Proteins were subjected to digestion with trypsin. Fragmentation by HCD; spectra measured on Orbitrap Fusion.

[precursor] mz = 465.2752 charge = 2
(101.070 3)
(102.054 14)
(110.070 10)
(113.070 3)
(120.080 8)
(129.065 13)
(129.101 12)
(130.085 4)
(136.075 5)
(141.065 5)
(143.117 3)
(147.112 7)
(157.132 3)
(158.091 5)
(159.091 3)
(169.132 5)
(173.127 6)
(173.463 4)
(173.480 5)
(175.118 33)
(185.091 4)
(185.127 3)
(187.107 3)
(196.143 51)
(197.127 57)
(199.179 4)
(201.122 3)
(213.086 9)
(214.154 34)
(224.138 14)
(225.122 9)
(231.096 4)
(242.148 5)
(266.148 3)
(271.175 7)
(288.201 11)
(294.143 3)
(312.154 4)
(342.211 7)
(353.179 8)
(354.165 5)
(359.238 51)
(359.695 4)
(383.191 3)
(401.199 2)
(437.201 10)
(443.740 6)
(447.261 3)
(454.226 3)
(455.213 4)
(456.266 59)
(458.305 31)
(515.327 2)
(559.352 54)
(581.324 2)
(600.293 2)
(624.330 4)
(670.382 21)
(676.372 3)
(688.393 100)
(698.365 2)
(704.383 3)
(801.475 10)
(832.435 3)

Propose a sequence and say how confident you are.
1. QIETVALR [almost certain, 99%]

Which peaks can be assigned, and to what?
101.070: a1+, 102.054: imm E, 157.132: internal-AL-CO, 158.091: y1-NH3+, 173.127: internal-TV-CO, 175.118: y1+, 185.127: internal-AL, 201.122: internal-TV, 213.086: internal-ET-H2O, 214.154: a2+, 224.138: b2-H2O+, 225.122: b2-NH3+, 231.096: internal-ET, 242.148: b2+, 271.175: y2-NH3+, 288.201: y2+, 342.211: y3-NH3+, 353.179: b3-H2O+, 354.165: b3-NH3+, 359.238: y3+, 401.199: internal-ETVA, 454.226: b4-H2O+, 455.213: b4-NH3+, 456.266: precursor-H2O++, 458.305: y4+, 559.352: y5+, 624.330: b6-H2O+, 670.382: y6-H2O+, 688.393: y6+, 801.475: y7+

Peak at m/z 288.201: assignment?
The signal at m/z 288.201 is annotated y2+: the last 2 residues (LR), charge 1+.

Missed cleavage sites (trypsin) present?
It has none.